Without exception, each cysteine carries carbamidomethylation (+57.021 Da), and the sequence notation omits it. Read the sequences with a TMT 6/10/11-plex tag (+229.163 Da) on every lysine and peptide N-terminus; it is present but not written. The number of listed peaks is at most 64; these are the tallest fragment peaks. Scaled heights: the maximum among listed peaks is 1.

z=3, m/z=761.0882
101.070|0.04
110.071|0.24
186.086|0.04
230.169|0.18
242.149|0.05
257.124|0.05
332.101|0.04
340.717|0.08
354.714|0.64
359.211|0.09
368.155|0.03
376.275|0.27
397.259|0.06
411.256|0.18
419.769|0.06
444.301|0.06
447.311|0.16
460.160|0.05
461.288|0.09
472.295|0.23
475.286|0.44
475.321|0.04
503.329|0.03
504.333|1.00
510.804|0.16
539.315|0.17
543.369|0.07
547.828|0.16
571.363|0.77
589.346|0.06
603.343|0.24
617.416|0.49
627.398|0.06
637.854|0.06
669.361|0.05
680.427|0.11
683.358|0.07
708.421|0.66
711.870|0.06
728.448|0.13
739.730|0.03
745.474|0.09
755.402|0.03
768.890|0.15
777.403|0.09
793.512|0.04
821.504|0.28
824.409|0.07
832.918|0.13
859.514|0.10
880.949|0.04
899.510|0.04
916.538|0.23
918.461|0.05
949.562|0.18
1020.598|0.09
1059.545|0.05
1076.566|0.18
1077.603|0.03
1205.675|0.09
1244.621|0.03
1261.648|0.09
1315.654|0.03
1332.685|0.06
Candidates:
1) EIVHLQAGQCGNQIGAK | possible
2) EIVHIQAGQCGNQIGAK | possible
Neutral mass: 2280.243 Da
Peaks accounted for, taking the likeliest candidate:
- imm Q, 101.07
- imm H, 110.07
- internal-GQ, 186.09
- intact tag, 230.17
- internal-LQ, 242.15
- internal-QAG, 257.12
- internal-CGN, 332.10
- b4^2+, 354.71
- b1, 359.21
- y1, 376.28
- b5^2+, 411.26
- a2, 444.30
- y2, 447.31
- internal-QCGN, 460.16
- b2, 472.30
- b6^2+, 475.29
- y3, 504.33
- b7^2+, 510.80
- b8^2+, 539.32
- a3, 543.37
- b3, 571.36
- b9^2+, 603.34
- y4, 617.42
- a4, 680.43
- b10^2+, 683.36
- b4, 708.42
- b11^2+, 711.87
- y5-NH3, 728.45
- y5, 745.47
- precursor-NH3^3+, 755.40
- b12^2+, 768.89
- a5, 793.51
- b5, 821.50
- b13-NH3^2+, 824.41
- b13^2+, 832.92
- y6, 859.51
- b14-NH3^2+, 880.95
- y7-NH3, 899.51
- y7, 916.54
- b6, 949.56
- b7, 1020.60
- y8-NH3, 1059.55
- y8, 1076.57
- b9, 1205.68
- y10-NH3, 1244.62
- y10, 1261.65
- y11-NH3, 1315.65
- y11, 1332.69

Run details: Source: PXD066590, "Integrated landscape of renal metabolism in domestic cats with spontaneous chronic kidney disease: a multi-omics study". The sample under study is from Felis catus. The sample: material: kidney cortex. Proteolysis was carried out with trypsin. For these measurements the instrument was Orbitrap Fusion Lumos.